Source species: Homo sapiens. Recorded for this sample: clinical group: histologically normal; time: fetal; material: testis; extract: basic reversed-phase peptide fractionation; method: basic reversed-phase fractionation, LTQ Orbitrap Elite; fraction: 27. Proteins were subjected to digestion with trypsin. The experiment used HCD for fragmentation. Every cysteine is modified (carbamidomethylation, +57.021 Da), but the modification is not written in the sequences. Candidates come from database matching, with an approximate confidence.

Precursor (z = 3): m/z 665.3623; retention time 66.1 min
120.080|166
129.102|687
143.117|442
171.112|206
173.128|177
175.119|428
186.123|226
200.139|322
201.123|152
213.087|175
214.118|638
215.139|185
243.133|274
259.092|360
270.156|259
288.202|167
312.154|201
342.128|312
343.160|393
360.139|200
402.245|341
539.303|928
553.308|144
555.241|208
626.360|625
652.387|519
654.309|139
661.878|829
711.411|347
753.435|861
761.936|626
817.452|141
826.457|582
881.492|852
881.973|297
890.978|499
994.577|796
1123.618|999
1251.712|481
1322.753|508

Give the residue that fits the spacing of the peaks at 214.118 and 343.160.
The gap amounts to 129.042; the matching residue is glutamate (E) at residue mass 129.043.

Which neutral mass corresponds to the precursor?
Neutral mass = 3 × (m/z − 1.00728) = 1993.065 Da.

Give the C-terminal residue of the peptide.
That is arginine (R).

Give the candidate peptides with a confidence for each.
[Carbamyl]-GLEETVAKELQTLHNLR (99%)

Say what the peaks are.
143.12: int. VA-CO
171.11: int. VA
173.13: int. TV-CO
175.12: y1
186.12: a2
200.14: int. AK
201.12: int. TV
214.12: b2
215.14: int. TL
243.13: int. LE
259.09: int. EE
270.16: y4^2
288.20: y2
342.13: int. EET-H2O
343.16: b3
360.14: int. EET
402.25: y3
539.30: y4
553.31: y9-H2O^2
555.24: b5-H2O
626.36: y10^2
652.39: y5
654.31: b6-H2O
661.88: y11^2
711.41: y12^2
753.44: y6
761.94: y13^2
817.45: y14-H2O^2
826.46: y14^2
881.49: y7
881.97: y15-H2O^2
890.98: y15^2
994.58: y8
1123.62: y9
1251.71: y10
1322.75: y11